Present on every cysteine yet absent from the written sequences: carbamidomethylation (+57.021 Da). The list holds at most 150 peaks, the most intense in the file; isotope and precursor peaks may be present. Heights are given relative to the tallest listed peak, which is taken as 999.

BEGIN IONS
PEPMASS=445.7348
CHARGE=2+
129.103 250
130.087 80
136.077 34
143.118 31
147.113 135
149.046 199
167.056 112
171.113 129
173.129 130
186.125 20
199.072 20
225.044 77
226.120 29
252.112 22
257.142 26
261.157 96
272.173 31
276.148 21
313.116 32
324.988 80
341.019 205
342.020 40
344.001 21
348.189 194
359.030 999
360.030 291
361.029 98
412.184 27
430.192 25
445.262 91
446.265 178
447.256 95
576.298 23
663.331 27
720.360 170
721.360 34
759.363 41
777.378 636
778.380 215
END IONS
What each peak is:
mz,ion
147.113,y1
261.157,y2
348.189,y3
576.298,y5
663.331,y6
720.360,y7
777.378,y8
171.113,b2
129.103,y1-H2O
130.087,y1-NH3
759.363,y8-H2O
143.118,a2
430.192,int EVSN
721.360,y7 M+1
778.380,y8 M+1
Putative peptide: IGGSEVSNK, probability 0.99
Formula: C36H63N11O15; Precursor mass error: +5.1 ppm; Explained intensity: 42%; Backbone bonds with an ion: 7 of 8; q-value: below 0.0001; Precursor neutral mass: 889.455 Da; Order taken from the database: E5-V6

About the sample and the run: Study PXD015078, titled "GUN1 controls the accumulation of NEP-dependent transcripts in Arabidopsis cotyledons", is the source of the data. Sample origin: Arabidopsis thaliana. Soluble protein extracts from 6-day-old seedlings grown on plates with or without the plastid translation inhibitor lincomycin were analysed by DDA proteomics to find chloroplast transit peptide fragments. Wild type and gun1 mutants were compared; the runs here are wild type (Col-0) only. The sample: strain: Col-0; genotype: wild type; material: seedlings (cotyledons); treatment: lincomycin; time: 6 days after sowing; extract: soluble protein fraction. The proteins underwent trypsin digestion. Analysis was carried out on Q Exactive.